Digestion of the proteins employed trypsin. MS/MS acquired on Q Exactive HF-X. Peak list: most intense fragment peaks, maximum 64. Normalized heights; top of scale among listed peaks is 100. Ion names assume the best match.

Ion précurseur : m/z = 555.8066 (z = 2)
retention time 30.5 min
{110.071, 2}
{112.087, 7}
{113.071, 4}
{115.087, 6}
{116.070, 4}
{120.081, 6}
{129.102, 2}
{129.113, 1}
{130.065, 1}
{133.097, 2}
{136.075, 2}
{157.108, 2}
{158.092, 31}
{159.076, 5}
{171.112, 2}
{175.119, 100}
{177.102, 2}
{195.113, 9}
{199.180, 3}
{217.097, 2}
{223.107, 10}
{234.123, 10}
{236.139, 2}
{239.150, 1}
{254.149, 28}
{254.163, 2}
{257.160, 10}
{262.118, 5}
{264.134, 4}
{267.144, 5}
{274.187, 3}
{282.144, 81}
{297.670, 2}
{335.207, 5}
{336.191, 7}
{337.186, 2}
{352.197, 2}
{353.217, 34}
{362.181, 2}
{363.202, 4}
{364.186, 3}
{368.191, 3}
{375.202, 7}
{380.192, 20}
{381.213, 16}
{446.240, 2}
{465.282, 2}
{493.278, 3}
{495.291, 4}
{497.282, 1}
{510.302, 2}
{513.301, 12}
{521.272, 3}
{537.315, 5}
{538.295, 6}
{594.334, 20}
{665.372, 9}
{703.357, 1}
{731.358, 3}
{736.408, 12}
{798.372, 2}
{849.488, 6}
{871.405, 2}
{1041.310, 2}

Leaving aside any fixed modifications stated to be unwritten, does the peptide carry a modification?
No modification to report.

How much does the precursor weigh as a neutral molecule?
1109.599 Da, calculated as (m/z − 1.00728) × 2.

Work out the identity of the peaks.
y1 +R at 175.119, y4 +PPQ at 497.282, y5 +P at 594.334, y5(2+) at 297.670, y6 +A at 665.372, y7 +A at 736.408, y8 +L at 849.488, b2 +NF at 262.118, b3 +L at 375.202, b4 +A at 446.240, y1-H2O at 157.108, y1-NH3 at 158.092, a2 at 234.123, int AAPP at 337.186, int LAAP at 353.217, int APPP at 363.202, immonium R-NH3 at 112.087, immonium F at 120.081, immonium R at 129.113

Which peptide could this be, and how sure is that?
NFLAAPPPQR
How sure: secure